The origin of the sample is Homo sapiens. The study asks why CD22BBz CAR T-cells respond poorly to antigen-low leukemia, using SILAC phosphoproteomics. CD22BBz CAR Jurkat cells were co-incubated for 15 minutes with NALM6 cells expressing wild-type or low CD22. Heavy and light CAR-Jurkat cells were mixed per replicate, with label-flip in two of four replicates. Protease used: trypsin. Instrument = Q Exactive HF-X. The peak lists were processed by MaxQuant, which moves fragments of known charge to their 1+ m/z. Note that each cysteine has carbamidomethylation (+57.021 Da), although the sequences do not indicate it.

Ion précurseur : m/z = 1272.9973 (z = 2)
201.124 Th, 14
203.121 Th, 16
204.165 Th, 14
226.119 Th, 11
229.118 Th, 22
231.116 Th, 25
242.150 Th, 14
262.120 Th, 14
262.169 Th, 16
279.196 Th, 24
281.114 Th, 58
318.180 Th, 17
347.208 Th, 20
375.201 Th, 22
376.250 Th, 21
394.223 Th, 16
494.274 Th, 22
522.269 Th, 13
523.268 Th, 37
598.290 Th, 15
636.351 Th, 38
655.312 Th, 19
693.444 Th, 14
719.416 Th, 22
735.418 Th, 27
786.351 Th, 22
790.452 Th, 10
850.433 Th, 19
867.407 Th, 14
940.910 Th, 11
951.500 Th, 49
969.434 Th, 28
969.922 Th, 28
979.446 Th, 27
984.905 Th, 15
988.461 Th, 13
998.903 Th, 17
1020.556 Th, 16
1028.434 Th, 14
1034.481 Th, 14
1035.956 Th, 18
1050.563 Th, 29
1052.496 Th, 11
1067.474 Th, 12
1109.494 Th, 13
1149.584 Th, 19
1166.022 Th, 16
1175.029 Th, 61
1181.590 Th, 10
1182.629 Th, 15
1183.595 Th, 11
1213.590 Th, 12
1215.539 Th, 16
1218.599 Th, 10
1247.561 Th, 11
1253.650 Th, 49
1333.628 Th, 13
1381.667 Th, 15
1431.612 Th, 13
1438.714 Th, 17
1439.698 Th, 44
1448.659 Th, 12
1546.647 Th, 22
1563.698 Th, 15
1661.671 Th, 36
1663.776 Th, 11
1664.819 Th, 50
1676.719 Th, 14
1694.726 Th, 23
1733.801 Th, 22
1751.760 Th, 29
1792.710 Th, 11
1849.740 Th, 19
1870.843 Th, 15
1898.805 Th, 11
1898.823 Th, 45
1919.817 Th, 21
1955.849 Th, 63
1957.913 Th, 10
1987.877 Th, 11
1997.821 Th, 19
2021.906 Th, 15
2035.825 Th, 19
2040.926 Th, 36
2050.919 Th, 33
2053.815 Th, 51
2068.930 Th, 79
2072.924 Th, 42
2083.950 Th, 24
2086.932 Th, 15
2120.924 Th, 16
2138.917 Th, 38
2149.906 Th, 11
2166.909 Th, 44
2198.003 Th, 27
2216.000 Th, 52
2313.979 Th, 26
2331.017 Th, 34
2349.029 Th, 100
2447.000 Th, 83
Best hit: VEAK[+4.0251]K[+4.0251]EES[+79.9663]EES[+79.9663]DDDMGFGLFD, very high
Modified residues: a SILAC label on K4, a SILAC label on K5, phosphorylation on S8 and phosphorylation on S11 | Chemical formula: C100H143[2H]8N23O48P2S | Calculated monoisotopic mass: 2543.9780 Da | Error: +0.8 ppm | Intensity explained: 18% | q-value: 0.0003 | Protein: Large ribosomal subunit protein P1 (RPLP1, P05386) | Residues: 94-114 | Species: Homo sapiens | Precursor neutral mass: 2543.980 Da | Stretches of unproven order: V1-E2, A3-E6, E7-E10, S11-D14, F17-L19, F20-D21
Fragment annotation: y_2 = 281.114; b_18-H3PO4 = 2053.815; b_19-H3PO4 = 2166.909; b_14-H3PO4 = 1661.671; b_20-H3PO4 = 2313.979; b_2 = 229.118; y_7 = 786.351; b_13-H3PO4 = 1546.647; y_6 = 655.312; b_16-H3PO4 = 1849.740; b_10-H3PO4 = 1149.584; b_17-H3PO4^2 = 998.903; b_9-H3PO4 = 1020.556; y_5 = 598.290; a_2 = 201.124; b_6 = 693.444; b_12-H3PO4 = 1431.612; b_10 = 1247.561; b_15-H3PO4 = 1792.710